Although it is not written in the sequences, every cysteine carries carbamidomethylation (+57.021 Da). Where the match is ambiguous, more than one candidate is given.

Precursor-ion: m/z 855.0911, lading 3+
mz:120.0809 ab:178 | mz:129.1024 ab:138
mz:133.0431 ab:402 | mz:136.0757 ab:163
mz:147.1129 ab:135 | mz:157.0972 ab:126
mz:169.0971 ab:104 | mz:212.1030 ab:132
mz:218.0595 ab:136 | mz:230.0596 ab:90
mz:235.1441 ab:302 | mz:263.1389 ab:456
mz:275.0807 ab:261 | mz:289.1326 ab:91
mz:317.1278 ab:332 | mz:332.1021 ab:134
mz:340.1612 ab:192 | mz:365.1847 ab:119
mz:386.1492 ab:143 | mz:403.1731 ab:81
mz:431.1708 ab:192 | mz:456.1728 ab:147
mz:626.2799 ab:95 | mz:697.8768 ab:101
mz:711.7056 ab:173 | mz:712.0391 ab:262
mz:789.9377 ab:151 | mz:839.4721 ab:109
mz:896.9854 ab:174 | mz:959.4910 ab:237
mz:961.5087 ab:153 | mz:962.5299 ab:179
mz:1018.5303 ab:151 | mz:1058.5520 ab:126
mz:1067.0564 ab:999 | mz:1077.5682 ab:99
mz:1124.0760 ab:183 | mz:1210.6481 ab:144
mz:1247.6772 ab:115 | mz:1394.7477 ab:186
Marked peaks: 147.1129: y1 | 365.1847: y3 | 1077.5682: y9 | 1247.6772: y11 | 1394.7477: y12 | 697.8768: y12^2 | 789.9377: y14^2 | 839.4721: y15^2 | 896.9854: y16^2 | 961.5087: y17^2 | 1018.5303: y18^2 | 1067.0564: y19^2 | 1124.0760: y20^2 | 157.0972: b2 | 317.1278: b3 | 431.1708: b4 | 129.1024: a2 | 289.1326: a3 | 403.1731: a4 | 212.1030: internal-NP | 218.0595: internal-GC | 275.0807: internal-CN | 332.1021: internal-GCN | 456.1728: internal-PNED | 626.2799: internal-PNEDVA | 120.0809: imm. F | 133.0431: imm. C(cam)
Peptide matches: {"VGCNPNEDVAIFAVDSLRQLSMK": "99%"}
Calculated monoisotopic mass: 2562.2570 Da; Precursor error: -2.2 ppm; Intensity explained: 67%; Bond coverage: 13 of 22; Stretches of unproven order: V1-G2, A10-I11, A13-V14, D15-L20, S21-M22

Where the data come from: Origin (species): Homo sapiens. Recorded for this sample: method: Q Exactive, LC-MS/MS. Protease: trypsin. How were the ions fragmented? By HCD.